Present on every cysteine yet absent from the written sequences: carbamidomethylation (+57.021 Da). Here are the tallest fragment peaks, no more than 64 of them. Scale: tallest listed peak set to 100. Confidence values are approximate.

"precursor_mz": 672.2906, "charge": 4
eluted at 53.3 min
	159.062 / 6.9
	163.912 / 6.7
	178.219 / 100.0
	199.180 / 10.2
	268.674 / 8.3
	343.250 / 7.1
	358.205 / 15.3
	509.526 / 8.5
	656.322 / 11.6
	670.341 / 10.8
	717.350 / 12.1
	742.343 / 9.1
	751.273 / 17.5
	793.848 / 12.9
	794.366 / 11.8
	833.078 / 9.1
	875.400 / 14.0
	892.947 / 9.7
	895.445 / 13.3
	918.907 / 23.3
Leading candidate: TCVTCEVSYCDECLK[GG]ATHPNK
Conf.: highly likely
Elemental formula: C108H172N32O40S4
Theoretical neutral mass: 2685.1291 Da
Explained intensity: 30%
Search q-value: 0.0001
Neutral mass: 2685.133 Da
Order taken from the database: T1-E6, C10-D11, E12-H18, P19-K21
Fragment matches: 918.91 y14++; 751.27 b6; 358.21 y3; 875.40 y13++; 793.85 y12++; 656.32 y10++

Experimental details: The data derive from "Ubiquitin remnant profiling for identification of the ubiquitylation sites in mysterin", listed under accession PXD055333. Sample origin: Homo sapiens. The sample: strain: HEK293T; material: cells; genotype: mysterin RING finger mutant (H4014N) overexpression; extract: K-ε-GG ubiquitin remnant peptide enrichment. Peptides were produced with trypsin as the protease. Instrument used: Orbitrap Fusion Lumos. Fragmentation used: HCD.